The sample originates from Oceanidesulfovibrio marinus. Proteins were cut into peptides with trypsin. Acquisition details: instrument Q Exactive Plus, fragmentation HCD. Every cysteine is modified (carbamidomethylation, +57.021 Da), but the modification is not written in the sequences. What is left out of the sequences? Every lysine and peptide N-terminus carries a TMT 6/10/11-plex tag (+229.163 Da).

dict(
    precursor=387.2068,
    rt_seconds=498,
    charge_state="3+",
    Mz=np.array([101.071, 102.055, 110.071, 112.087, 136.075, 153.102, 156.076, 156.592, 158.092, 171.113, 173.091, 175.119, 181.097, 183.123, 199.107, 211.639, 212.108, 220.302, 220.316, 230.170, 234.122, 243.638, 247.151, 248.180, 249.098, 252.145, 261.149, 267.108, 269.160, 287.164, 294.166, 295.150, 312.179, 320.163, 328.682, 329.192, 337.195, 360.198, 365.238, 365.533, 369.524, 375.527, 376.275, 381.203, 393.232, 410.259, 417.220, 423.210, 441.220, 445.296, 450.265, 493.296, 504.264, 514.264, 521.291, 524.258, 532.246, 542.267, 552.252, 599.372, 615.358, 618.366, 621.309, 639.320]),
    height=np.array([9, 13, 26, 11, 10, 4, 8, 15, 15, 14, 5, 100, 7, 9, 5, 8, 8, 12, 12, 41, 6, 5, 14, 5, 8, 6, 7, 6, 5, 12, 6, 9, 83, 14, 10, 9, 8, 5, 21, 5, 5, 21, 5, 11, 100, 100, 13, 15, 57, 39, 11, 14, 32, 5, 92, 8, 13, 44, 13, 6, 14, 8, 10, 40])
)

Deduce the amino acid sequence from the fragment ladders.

Precursor m/z = 387.2068, charge = 3+, neutral mass = 1158.599 Da.

y ladder from the C-terminus, baseline water + proton = 19.018:
y1 175.119: +156.101 = R
y2 312.179: +137.060 = H
y3 441.220: +129.041 = E
y4 542.267: +101.047 = T
y5 639.320: +97.053 = P
Remaining mass between the last y ion and MH+: 520.29 = a gap that may be Q + Y, after taking off the terminal +229.16 (this step gives no order)

Stepping through the b ions from the N-terminus, beginning from a proton (1.007):
b1 393.232: +392.225 = Y with the terminal +229.16
b2 521.291: +128.059 = Q

The peptide YQPTEHR is the match, with a theoretical mass of 1158.598 Da.

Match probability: 99%
Fragment assignments: immonium Q (101.071) | immonium E (102.055) | immonium H (110.071) | immonium R-NH3 (112.087) | immonium Y (136.075) | y2++ (156.592) | y1-NH3 (158.092) | int. PT-CO (171.113) | y1 (175.119) | int. PT-H2O (181.097) | int. PT (199.107) | y3-H2O++ (212.108) | tag ion (230.170) | int. EH-H2O (249.098) | int. EH (267.108) | y2-H2O (294.166) | y2-NH3 (295.150) | y2 (312.179) | y5++ (320.163) | a1 (365.238) | precursor-H2O+++ (381.203) | b1 (393.232) | y3-H2O (423.210) | y3 (441.220) | a2 (493.296) | b2-NH3 (504.264) | b2 (521.291) | y4-H2O (524.258) | y4 (542.267) | y5-H2O (621.309) | y5 (639.320)